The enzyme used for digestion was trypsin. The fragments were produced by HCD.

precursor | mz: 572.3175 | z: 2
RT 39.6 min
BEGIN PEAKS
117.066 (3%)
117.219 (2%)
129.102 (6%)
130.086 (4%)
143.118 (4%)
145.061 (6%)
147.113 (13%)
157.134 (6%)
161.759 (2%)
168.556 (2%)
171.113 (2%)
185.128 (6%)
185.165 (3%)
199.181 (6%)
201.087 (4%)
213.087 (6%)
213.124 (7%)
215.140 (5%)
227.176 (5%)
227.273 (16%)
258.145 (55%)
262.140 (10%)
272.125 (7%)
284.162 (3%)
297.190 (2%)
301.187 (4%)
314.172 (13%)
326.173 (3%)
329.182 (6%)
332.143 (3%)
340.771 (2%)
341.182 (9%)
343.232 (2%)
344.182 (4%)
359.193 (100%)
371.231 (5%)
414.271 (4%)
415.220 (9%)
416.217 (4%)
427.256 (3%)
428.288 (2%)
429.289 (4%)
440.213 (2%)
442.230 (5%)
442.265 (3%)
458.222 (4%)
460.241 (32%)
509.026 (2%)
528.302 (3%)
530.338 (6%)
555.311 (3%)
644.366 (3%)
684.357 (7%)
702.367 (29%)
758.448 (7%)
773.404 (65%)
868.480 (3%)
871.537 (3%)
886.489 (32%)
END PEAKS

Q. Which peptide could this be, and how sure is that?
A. SGLLAEITPDK - 99%

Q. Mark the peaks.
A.
a_2: 117.066
y_1-18: 129.102
y_1-17: 130.086
GL-28 internal: 143.118
b_2: 145.061
y_1: 147.113
LA-28 internal: 157.134
GL internal: 171.113
LA internal: 185.128
LL-28 internal: 199.181
AE internal: 201.087
PD internal: 213.087
IT internal: 215.140
LL internal: 227.176
b_3: 258.145
y_2: 262.140
LAE internal: 314.172
EIT-18 internal: 326.173
y_3-18: 341.182
a_4: 343.232
EIT internal: 344.182
y_3: 359.193
b_4: 371.231
a_5: 414.271
AEIT internal: 415.220
LLAE internal: 427.256
y_4-18: 442.230
b_5: 442.265
y_4: 460.241
y_5-18: 555.311
y_6-18: 684.357
y_6: 702.367
y_7: 773.404
y_8-18: 868.480
y_8: 886.489

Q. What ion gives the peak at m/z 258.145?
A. The signal at m/z 258.145 is annotated b_3: the first 3 residues (SGL), charge 1+.

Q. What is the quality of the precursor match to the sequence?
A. Theoretical m/z = 572.3164, thus error = +1.9 ppm.

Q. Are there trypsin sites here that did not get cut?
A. No missed sites.

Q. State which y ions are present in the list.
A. y1, y2, y3, y4, y6, y7 and y8.